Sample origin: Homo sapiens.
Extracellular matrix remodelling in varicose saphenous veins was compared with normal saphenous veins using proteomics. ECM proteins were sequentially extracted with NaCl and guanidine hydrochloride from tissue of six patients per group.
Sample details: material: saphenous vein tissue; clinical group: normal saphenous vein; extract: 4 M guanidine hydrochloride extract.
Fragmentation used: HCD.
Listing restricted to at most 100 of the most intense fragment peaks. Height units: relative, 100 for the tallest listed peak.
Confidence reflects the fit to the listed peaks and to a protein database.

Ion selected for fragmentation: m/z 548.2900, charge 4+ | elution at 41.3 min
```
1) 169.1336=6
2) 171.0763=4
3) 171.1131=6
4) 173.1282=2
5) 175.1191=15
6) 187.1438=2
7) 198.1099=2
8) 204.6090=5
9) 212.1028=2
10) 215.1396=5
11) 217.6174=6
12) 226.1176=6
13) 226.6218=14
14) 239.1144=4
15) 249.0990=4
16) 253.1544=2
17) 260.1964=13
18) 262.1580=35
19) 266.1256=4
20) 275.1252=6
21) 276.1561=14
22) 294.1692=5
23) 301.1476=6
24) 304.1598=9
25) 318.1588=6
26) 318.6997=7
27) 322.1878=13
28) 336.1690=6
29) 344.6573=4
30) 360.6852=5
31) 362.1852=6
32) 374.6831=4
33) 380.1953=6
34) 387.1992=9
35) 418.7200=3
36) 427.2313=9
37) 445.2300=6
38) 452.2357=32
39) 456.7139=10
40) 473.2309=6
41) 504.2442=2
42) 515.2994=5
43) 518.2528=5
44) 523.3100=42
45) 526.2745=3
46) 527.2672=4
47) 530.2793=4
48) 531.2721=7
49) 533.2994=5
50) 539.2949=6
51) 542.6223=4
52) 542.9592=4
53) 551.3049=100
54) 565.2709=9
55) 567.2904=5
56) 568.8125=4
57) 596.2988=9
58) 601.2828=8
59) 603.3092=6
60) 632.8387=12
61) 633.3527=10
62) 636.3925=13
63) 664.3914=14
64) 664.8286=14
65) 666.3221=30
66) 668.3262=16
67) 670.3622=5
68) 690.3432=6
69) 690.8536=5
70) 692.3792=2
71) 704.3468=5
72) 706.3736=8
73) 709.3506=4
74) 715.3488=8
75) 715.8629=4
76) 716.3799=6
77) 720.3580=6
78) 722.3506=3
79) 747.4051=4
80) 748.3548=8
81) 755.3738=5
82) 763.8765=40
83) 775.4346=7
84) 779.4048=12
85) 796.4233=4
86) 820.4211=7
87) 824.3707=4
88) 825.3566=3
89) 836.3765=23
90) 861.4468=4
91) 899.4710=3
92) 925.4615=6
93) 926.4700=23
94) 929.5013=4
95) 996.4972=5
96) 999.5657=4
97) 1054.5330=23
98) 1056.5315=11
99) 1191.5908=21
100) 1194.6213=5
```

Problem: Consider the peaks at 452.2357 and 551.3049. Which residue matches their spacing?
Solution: Between the peaks lies a gap of 99.0692, matching valine (V), for which the residue mass is 99.0684.

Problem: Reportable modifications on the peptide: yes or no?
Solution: No, nothing to report.

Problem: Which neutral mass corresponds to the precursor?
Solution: First m/z − 1.00728, then × 4: 2189.131 Da.

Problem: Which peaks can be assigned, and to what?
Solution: 187.1438 = internal-IT-CO; 198.1099 = b3++; 215.1396 = internal-IT; 217.6174 = b4-H2O++; 226.1176 = y3++; 226.6218 = b4++; 239.1144 = internal-HT; 266.1256 = internal-HQ; 275.1252 = internal-HH; 276.1561 = b5++; 294.1692 = b2; 318.1588 = internal-PTH-H2O; 322.1878 = y2; 336.1690 = internal-PTH; 452.2357 = b4; 523.3100 = a5; 526.2745 = internal-HQFI; 533.2994 = b5-H2O; 542.6223 = b14+++; 542.9592 = b14+++ 13C; 551.3049 = b5; 565.2709 = y4; 568.8125 = b10++; 596.2988 = y9++; 601.2828 = internal-PTHHQ; 632.8387 = b11++; 636.3925 = a6; 664.3914 = b6; 664.8286 = y10++; 666.3221 = y5; 706.3736 = b12++; 715.3488 = y11++; 748.3548 = internal-PTHHQF; 755.3738 = y12-NH3++; 763.8765 = y12++; 779.4048 = y6; 820.4211 = y13++; 861.4468 = b15-H2O++; 926.4700 = y7; 999.5657 = b9; 1054.5330 = y8; 1191.5908 = y9

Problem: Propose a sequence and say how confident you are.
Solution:
1. RHTGVIPTHHQFITNERF - 99%

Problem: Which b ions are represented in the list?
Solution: b2, b3, b4, b5, b6, b9, b10, b11, b12 and b14.

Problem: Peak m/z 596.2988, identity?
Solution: m/z 596.2988 is identified as y9++, representing the last 9 residues (HQFITNERF), charge 2+.

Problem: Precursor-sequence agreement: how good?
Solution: The m/z should be 548.2883 in theory, so the error is +3.0 ppm.

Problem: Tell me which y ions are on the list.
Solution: y2, y3, y4, y5, y6, y7, y8, y9, y10, y11, y12 and y13.